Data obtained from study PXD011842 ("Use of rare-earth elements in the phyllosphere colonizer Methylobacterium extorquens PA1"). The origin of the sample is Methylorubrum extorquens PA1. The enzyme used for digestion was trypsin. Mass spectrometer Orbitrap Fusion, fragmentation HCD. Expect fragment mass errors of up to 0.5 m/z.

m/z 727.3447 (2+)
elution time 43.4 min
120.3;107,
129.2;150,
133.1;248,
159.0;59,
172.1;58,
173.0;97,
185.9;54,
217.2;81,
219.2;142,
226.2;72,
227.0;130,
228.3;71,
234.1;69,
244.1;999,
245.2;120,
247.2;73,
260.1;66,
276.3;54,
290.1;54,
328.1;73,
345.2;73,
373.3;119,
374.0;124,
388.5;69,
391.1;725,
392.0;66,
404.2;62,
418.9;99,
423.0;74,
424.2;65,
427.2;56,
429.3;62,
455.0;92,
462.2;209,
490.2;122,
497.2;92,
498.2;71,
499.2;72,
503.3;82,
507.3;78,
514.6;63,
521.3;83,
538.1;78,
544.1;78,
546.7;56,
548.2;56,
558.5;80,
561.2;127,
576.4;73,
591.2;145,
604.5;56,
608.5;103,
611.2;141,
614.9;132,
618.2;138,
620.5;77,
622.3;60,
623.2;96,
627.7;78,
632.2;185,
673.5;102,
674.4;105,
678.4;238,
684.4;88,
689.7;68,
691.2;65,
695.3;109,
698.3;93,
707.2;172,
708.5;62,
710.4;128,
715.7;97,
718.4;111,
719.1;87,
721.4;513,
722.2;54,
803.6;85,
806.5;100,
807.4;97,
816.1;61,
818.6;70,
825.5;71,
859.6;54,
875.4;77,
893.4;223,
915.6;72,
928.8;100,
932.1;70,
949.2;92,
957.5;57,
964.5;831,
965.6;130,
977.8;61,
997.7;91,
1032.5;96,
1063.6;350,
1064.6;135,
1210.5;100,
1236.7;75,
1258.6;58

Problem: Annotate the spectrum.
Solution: imm. F = 120.3; y1-H2O = 129.2; y2-NH3 = 217.2; b2-H2O = 226.2; b2-NH3 = 227.0; y2 = 234.1; b2 = 244.1; y3-H2O = 345.2; b3-NH3 = 374.0; b3 = 391.1; b3+i = 392.0; a4 = 462.2; b4 = 490.2; y5-H2O = 503.3; y5 = 521.3; b5-NH3 = 544.1; b5 = 561.2; y7-NH3 = 674.4; y7 = 691.2; precursor-H2O(2+) = 718.4; y8 = 806.5; y9-H2O = 875.4; y9 = 893.4; y10 = 964.5; y10+i = 965.6; y11 = 1063.6; y11+i = 1064.6; y12 = 1210.5

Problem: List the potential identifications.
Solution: DQFVASDAVASESK, near certain